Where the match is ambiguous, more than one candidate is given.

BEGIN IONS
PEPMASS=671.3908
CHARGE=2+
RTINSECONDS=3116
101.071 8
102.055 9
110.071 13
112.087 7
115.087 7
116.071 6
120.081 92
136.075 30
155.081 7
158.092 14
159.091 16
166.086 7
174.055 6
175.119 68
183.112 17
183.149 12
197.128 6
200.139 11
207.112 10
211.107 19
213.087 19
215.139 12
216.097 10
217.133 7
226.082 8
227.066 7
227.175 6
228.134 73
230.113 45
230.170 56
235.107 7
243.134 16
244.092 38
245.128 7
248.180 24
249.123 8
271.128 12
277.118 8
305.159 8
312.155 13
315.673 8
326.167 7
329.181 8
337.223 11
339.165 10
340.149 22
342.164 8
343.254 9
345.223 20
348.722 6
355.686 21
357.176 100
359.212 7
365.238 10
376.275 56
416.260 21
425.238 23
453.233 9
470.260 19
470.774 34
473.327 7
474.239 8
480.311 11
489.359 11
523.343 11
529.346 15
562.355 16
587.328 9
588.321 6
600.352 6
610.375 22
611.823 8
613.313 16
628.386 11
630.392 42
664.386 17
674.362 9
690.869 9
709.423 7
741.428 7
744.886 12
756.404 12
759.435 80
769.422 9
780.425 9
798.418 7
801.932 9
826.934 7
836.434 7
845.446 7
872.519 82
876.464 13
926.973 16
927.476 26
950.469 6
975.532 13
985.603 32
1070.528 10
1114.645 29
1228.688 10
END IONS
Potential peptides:
- INELLETLAGLR: very high
Theoretical neutral mass: 1340.7664 Da
Explained intensity: 39%
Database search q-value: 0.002
Organism: Oceanidesulfovibrio marinus
Residues whose order the peaks leave open: G10-L11
What each peak is:
102.055,Imm-E
112.087,Imm-R-NH3
158.092,y1-NH3
175.119,y1
200.139,a2
211.107,b2-NH3
228.134,b2
329.181,a3
339.165,b3-H2O
340.149,b3-NH3
345.223,y3
357.176,b3
416.260,y4
453.233,b4-NH3
470.260,b4
529.346,y5
630.392,y6
741.428,y7-H2O
759.435,y7
872.519,y8
985.603,y9
1114.645,y10
1228.688,y11

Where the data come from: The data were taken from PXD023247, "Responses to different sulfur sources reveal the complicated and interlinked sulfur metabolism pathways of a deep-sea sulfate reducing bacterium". Sample: Oceanidesulfovibrio marinus. Recorded for this sample: run type: fraction series; strain: CS1; material: cells. Enzymatic digestion was performed using trypsin. Instrument = Q Exactive Plus; fragmentation = HCD.